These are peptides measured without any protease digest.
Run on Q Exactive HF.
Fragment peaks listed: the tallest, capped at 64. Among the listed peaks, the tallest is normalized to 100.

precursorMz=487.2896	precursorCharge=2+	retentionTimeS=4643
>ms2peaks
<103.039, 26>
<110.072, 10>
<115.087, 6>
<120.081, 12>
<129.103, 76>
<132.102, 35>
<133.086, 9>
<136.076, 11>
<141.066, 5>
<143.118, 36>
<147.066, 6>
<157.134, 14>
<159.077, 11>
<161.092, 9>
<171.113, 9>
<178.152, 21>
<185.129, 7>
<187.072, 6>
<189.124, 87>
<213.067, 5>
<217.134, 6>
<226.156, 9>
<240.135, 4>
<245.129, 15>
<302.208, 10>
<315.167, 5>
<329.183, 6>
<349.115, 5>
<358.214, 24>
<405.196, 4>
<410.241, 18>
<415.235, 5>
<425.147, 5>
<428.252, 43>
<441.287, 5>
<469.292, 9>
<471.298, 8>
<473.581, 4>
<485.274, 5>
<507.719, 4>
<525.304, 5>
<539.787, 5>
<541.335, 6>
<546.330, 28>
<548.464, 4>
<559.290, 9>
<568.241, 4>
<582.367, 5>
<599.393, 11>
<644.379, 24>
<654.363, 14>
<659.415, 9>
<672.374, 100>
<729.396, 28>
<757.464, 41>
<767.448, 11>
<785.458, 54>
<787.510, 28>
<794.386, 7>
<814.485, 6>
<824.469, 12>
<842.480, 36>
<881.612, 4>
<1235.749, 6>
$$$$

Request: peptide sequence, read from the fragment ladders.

The uncharged mass of the precursor at m/z 487.2896 (2+) is 972.565 Da.

The y series is read from the C-terminus and starts from water plus a proton (19.018):
y1 132.102: +113.084 = L/I
y2 189.124: +57.022 = G
y3 302.208: +113.084 = L/I
y5 546.330: +244.122 = a mass that would fit F + P, or L/I + M
y6 659.415: +113.085 = L/I
y7 787.510: +128.095 = K
How far from the last y ion to MH+? 186.06 = a mass that would fit W, or A + D, or E + G

In the b series, reading runs from the N-terminus and begins at a proton (1.007):
b? 187.072: +186.065 = a mass that would fit W, or A + D, or E + G
b? 315.167: +128.095 = K
b? 428.252: +113.085 = L/I
b? 525.304: +97.052 = P
b? 672.374: +147.070 = F
b? 785.458: +113.084 = L/I
b? 842.480: +57.022 = G
From: last b ion; to: whole peptide (MH+ - H2O); difference: 113.08 = L/I

These steps get as far as [186.065 Da]KLPFLGL, leaving the gaps open. I and L are not distinguished.

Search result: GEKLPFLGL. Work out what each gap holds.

GE accounts for the 186.065 gap (calc. 186.064).
The peptide's calculated mass is 972.564 Da.

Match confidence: near certain
Ion assignments: y1 132.102, y2 189.124, y3 302.208, y5 546.330, y6 659.415, y7 787.510, b2 187.072, b3 315.167, b4 428.252, b5 525.304, b6 672.374, b7 785.458, b8 842.480, y2-H2O 171.113, b4-H2O 410.241, b6-H2O 654.363, b7-H2O 767.448, b8-H2O 824.469, a2 159.077, a6 644.379, a7 757.464, a8 814.485, int PF-CO 217.134, int PF 245.129, int LPF 358.214, int PFLG 415.235, int LPFL 471.298, imm. F 120.081